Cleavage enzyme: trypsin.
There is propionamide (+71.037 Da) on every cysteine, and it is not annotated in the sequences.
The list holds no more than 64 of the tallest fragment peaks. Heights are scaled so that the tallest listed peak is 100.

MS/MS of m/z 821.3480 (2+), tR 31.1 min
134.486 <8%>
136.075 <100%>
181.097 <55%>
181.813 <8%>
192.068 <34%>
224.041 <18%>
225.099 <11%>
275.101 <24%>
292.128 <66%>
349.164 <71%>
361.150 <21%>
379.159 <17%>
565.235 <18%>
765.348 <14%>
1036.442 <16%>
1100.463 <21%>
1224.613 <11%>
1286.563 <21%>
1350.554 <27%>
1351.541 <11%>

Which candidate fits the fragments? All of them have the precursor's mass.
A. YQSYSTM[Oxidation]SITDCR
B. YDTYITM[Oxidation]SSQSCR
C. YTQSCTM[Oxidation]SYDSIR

The answer is A. Counting the matched b and y ions gives 7 for A, 1 for B and 0 for C.

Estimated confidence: 99%
Peak annotations: 136.075 Y immonium | 275.101 b2-NH3 | 292.128 b2 | 349.164 y2 | 361.150 b3-H2O | 379.159 b3 | 565.235 y4 | 765.348 y6 | 1100.463 y9 | 1286.563 y11-CH4SO | 1350.554 y11